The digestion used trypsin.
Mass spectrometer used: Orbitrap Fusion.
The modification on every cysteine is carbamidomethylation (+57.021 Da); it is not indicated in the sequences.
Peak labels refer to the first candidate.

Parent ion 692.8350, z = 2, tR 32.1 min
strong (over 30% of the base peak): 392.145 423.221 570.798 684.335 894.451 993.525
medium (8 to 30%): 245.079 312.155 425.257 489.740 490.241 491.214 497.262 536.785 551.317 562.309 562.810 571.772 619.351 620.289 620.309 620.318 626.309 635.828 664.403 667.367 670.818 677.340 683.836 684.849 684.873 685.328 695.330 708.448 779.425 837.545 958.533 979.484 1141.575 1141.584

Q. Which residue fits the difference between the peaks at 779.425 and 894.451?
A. It works out to 115.026, which fits aspartate (D) (residue mass 115.027).

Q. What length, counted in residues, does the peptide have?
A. 11 residues long.

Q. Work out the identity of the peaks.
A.
423.221  y3 +FEK
551.317  y4 +K
664.403  y5 +L
779.425  y6 +D
894.451  y7 +D
993.525  y8 +V
497.262  y8^2
570.798  y9^2 +F
245.079  b2 +DE
392.145  b3 +F
491.214  b4 +V
626.309  y10-18^2
683.836  prec-18^2

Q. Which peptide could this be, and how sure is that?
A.
#1 DEFVDDLKFEK (firm)

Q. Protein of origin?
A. peptidylprolyl isomerase (NU08_3701, A0A444VUJ9, Flavobacterium anhuiense), residues 127 to 137; the same sequence is also encoded elsewhere (other genes: 2).

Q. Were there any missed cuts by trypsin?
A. Yes, 1: after K8.

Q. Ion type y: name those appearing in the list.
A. y3, y4, y5, y6, y7, y8 and y9.

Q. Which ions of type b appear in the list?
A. b2, b3 and b4.